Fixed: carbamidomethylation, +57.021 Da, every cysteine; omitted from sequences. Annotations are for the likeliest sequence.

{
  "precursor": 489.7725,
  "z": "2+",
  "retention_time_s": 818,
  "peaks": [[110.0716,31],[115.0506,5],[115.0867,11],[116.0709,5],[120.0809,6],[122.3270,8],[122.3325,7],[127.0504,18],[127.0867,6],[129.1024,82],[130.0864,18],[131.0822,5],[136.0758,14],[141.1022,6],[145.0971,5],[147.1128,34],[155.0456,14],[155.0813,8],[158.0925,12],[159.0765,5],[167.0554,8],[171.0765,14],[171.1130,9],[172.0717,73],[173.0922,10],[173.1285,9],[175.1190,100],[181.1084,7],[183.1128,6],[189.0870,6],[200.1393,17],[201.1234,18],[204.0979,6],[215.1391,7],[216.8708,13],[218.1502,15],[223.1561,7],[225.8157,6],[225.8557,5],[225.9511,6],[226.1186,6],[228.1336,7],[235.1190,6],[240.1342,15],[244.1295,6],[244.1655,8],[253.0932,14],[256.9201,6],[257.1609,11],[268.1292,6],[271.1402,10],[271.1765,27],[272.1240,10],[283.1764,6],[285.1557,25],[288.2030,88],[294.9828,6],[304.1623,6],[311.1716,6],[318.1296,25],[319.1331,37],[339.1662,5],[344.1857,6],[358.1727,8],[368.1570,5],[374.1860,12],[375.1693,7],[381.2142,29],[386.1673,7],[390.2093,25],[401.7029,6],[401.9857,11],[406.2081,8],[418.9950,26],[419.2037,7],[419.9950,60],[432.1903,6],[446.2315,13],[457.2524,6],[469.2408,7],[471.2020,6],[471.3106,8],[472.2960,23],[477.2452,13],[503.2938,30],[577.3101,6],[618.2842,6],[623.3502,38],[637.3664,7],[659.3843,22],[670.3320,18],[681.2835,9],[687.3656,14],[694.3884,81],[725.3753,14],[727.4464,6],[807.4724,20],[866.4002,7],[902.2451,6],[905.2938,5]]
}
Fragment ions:
147.1128  y1
218.1502  y2
381.2142  y3
623.3502  y4
694.3884  y5
807.4724  y6
172.0717  b2
285.1557  b3
129.1024  y1-H2O
130.0864  y1-NH3
200.1393  y2-H2O
201.1234  y2-NH3
155.0456  b2-NH3
268.1292  b3-NH3
339.1662  b4-NH3
257.1609  a3
477.2452  AK[GG]Y internal
136.0758  imm(Y)
Peptide call: GNIAK[GG]YAK
P(correct): 99%
Other contenders: -
PTMs: a diglycine remnant of ubiquitin on K5; Explained intensity: 33%; Cleavages seen: 6 of 7; Species: Phaffia rhodozyma; Observed mass: 977.530 Da; Order taken from the database: G1-N2

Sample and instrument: The sample comes from Phaffia rhodozyma. Recorded for this sample: strain: CBS 6938; material: cells; time: 12 h culture; extract: K-ε-GG ubiquitin remnant peptide enrichment. The digestion used trypsin. Instrument: Q Exactive HF-X, HCD.